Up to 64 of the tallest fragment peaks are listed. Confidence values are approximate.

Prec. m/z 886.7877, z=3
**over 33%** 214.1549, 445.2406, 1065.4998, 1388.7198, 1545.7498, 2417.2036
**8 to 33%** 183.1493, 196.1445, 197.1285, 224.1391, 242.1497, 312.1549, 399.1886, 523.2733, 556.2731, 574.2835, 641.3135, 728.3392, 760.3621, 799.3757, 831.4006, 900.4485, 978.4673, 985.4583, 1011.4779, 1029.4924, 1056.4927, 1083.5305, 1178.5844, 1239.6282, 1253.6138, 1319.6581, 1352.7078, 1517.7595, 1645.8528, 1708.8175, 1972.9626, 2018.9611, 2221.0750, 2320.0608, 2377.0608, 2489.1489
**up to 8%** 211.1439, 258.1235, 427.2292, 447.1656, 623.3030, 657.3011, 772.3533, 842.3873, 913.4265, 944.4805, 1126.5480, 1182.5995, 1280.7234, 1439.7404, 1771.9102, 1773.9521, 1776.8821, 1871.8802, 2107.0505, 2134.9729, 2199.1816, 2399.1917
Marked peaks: 445.2406 y5, 574.2835 y6, 760.3621 y7, 831.4006 y8, 978.4673 y9, 1065.4998 y10, 1178.5844 y11, 1388.7198 y13, 1517.7595 y14, 1645.8528 y15, 1776.8821 y16, 2221.0750 y20, 2417.2036 y22, 242.1497 b2, 427.2292 y5-H2O, 556.2731 y6-H2O, 2399.1917 y22-H2O, 224.1391 b2-H2O, 623.3030 b6-NH3, 1253.6138 b11-NH3, 214.1549 a2, 183.1493 internal-IP-CO, 197.1285 internal-PV, 211.1439 internal-IP, 258.1235 internal-AW, 312.1549 internal-PVD, 399.1886 internal-PVDS, 641.3135 internal-PVDSLE
Proposed peptide: QIPVDSLEMKEPIISFAWEPGGSK
Estimated probability: 99%
Other contenders: none
Modified residues: none
Molecular formula: C121H188N28O37S
Error: +0.1 ppm
Explained intensity: 60%
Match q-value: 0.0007
From protein: RRM domain-containing protein (NEMVEDRAFT_v1g113484, A7SCN6)
Residues: 387-410
Protein's organism: Nematostella vectensis
Measured neutral mass: 2657.341 Da

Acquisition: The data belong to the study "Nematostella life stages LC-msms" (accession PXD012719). The sample analysed here came from Nematostella vectensis. The sample was digested using trypsin. The data come from Q Exactive. Note that fragments of known charge are reported as if singly charged.